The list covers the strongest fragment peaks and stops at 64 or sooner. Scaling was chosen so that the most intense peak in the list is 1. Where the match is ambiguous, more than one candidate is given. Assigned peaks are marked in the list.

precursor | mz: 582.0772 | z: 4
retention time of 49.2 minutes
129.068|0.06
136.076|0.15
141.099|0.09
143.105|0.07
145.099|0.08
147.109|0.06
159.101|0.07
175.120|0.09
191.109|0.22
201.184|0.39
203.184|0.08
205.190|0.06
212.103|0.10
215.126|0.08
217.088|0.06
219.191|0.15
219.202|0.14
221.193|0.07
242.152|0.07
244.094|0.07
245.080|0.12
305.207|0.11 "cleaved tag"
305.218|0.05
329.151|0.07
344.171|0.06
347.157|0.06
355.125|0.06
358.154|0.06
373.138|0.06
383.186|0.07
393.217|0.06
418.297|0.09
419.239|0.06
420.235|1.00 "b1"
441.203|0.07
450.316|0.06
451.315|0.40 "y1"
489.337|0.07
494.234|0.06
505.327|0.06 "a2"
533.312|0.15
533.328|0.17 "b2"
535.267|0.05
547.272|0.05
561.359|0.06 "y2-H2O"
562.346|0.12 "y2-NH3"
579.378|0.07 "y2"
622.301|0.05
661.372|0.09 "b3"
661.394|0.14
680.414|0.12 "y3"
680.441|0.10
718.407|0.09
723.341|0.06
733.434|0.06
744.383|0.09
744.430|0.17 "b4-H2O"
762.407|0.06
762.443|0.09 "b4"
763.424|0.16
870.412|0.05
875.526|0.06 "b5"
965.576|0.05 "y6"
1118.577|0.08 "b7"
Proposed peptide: [iTRAQ8plex]-DIQTLQDELTAITQK[iTRAQ8plex] 0.99
PTMs: an iTRAQ 8-plex tag on the N-terminus and an iTRAQ 8-plex tag on K15 | Monoisotopic mass: 2324.3049 Da | Share of listed intensity explained: 38% | Cleavages seen: 10 of 14 | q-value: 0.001 | From protein: Proton pump-interactor (Ahy_B08g092608, A0A444Y454) | Protein's organism: Arachis hypogaea | Measured neutral mass: 2324.280 Da | Order not fixed by the main ion series: Q6-D7, E8-L9, T10-I12

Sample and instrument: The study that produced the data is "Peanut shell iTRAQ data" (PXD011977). The sample was obtained from Arachis hypogaea. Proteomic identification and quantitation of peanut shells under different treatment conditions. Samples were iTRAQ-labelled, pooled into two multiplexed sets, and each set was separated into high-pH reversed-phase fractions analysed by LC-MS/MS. Recorded for this sample: run type: fraction series; material: shell; extract: high-pH reversed-phase peptide fraction; itraq channels: mixed treatment conditions. Proteolysis: trypsin. Which instrument? TripleTOF 5600.